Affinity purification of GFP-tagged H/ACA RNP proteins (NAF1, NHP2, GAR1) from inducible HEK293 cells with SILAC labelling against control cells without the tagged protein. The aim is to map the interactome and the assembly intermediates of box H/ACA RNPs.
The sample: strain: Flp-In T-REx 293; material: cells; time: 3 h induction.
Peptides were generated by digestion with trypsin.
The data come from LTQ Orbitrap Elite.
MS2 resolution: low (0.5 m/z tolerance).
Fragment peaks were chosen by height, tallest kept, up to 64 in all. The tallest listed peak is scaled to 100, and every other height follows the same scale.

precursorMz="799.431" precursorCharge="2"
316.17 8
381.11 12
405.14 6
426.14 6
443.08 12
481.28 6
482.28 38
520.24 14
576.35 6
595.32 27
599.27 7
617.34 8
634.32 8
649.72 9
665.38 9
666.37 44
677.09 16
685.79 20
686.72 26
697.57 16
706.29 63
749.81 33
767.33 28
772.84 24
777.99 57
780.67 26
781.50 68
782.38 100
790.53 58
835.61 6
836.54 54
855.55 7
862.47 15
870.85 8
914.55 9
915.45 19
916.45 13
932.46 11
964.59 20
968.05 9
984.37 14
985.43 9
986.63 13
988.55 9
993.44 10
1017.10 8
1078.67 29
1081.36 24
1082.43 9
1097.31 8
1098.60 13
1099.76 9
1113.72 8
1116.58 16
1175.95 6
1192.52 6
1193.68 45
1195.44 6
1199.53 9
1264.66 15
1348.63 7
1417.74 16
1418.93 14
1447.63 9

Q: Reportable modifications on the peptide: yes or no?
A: Yes, as follows: a SILAC label on K15.

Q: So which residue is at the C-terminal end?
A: That is lysine (K).

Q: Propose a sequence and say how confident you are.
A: VSFADNQGLALTMVK(+4), 0.99

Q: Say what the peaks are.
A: 316.17 is b3-18, 381.11 is y3, 405.14 is b4, 482.28 is y4, 520.24 is b5, 595.32 is y5, 617.34 is b6-17, 634.32 is b6, 666.37 is y6, 697.57 is y13-18^2+, 706.29 is y13^2+, 749.81 is y14^2+, 790.53 is p-18^2+, 836.54 is y8, 915.45 is b9-17, 916.45 is b9-17 13C, 932.46 is b9, 964.59 is y9, 1078.67 is y10, 1098.60 is b11-18, 1099.76 is b11-18 13C, 1116.58 is b11, 1193.68 is y11, 1199.53 is b12-18, 1264.66 is y12, 1348.63 is b13, 1447.63 is b14